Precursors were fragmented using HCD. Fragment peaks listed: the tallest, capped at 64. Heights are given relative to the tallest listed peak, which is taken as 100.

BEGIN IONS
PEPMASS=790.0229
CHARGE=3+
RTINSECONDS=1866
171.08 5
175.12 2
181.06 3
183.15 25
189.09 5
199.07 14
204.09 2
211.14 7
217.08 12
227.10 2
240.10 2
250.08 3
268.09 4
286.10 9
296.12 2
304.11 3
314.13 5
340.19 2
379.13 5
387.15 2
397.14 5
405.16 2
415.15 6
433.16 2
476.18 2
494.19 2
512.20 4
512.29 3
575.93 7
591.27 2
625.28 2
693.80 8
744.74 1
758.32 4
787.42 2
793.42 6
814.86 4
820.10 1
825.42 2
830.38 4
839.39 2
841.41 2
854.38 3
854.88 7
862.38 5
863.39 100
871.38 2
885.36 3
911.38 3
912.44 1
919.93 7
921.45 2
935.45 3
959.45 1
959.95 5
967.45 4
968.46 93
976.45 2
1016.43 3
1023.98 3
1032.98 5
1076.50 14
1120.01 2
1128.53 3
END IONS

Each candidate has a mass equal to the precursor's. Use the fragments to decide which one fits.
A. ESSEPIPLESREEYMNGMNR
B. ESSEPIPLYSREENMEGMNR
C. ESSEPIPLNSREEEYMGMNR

Answer: A (ESSEPIPLESREEYMNGMNR).

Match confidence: very high, 99%
Marked peaks: [(175.12, "y1"), (183.15, "int. PI-28"), (189.09, "a2"), (199.07, "b2-18"), (211.14, "int. PI"), (217.08, "b2"), (227.10, "int. EP"), (286.10, "b3-18"), (296.12, "int. SEP-18"), (304.11, "b3"), (314.13, "int. SEP"), (340.19, "int. EPI"), (405.16, "a4"), (415.15, "b4-18"), (433.16, "b4"), (512.20, "b5-18"), (591.27, "y5"), (625.28, "b6-18"), (693.80, "y11(2+)"), (758.32, "y12(2+)"), (814.86, "y13(2+)"), (854.38, "y14-18(2+)"), (854.88, "y14-17(2+)"), (863.39, "y14(2+)"), (885.36, "y7"), (919.93, "y15(2+)"), (959.45, "y16-18(2+)"), (959.95, "y16-17(2+)"), (968.46, "y16(2+)"), (1023.98, "y17-18(2+)"), (1032.98, "y17(2+)"), (1076.50, "y18(2+)"), (1120.01, "y19(2+)")]